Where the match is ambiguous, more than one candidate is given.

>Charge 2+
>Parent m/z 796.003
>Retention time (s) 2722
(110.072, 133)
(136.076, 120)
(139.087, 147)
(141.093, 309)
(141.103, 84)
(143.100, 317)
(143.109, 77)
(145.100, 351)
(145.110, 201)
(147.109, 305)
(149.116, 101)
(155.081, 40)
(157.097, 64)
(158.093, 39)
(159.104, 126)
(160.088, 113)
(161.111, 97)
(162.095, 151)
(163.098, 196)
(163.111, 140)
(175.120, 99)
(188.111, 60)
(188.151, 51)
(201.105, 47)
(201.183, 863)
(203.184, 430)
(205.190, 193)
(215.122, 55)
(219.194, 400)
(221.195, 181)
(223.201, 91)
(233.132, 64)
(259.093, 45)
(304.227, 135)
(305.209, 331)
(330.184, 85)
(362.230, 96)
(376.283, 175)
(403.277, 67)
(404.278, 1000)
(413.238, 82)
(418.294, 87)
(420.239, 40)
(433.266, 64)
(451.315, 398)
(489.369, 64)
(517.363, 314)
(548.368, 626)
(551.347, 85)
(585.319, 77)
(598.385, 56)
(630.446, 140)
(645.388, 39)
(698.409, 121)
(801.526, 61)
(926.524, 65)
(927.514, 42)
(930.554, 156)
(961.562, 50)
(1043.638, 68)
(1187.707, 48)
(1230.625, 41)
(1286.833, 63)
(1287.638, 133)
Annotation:
* 404.278 = b1
* 548.368 = y2
* 451.315 = y1
* 305.209 = intact tag
* 517.363 = b2
* 376.283 = a1
* 930.554 = b6
* 630.446 = b3
* 1043.638 = b7
* 489.369 = a2
* 961.562 = y6
* 1187.707 = y8
Top candidate: (+304.21)-VILGNELPK(+304.21) (0.99)
Matched intensity: 32% | Bonds covered: 6 of 8 | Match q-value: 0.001 | Species: Homo sapiens | Observed mass: 1589.991 Da

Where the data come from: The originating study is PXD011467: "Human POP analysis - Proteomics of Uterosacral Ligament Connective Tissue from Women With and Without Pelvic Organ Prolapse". The biological source of the sample is Homo sapiens. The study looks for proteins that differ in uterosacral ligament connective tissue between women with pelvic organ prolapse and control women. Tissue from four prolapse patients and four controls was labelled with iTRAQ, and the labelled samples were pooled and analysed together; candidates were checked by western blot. Protease for the digest: trypsin. The instrument used was Q Exactive.